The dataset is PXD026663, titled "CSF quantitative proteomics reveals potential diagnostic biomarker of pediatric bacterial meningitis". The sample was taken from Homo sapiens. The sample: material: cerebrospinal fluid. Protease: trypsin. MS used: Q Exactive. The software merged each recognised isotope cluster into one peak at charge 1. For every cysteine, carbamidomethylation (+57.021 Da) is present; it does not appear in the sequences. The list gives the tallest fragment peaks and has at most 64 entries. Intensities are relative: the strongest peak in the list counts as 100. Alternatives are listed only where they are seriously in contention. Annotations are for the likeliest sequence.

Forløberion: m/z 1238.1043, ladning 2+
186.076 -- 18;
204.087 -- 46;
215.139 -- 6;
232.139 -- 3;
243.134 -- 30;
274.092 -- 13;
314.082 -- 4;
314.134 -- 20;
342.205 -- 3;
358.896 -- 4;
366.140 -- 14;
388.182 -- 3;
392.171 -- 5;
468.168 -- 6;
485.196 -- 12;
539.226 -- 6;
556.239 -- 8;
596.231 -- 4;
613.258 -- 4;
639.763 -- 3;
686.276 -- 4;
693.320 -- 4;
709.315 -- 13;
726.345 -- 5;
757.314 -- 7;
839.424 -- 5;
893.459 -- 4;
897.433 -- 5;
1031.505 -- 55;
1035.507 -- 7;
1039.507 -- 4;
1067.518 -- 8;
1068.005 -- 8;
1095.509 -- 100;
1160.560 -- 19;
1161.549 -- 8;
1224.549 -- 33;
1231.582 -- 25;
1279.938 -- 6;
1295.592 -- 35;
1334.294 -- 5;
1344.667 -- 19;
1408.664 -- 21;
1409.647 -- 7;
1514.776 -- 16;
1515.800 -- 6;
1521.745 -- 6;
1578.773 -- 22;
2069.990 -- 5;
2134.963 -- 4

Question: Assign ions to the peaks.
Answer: 232.14 [y2+], 392.17 [y3+], 686.28 [y5+], 757.31 [y6+], 1095.51 [y9+], 1224.55 [y10+], 1295.59 [y11+], 1408.66 [y12+], 1521.75 [y13+], 1578.77 [y14+], 243.13 [b2+], 342.21 [b3+], 897.43 [b9+], 1031.51 [y9-CH4SO+], 1231.58 [y11-CH4SO+], 1344.67 [y12-CH4SO+], 1514.78 [y14-CH4SO+], 215.14 [a2+], 314.13 [PTD internal], 485.20 [PTDGN internal], 556.24 [PTDGNA internal]

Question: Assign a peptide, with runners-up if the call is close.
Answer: LEVPTDGNAGLLAEPQIAM(+15.99)FCGR
Conf.: 0.99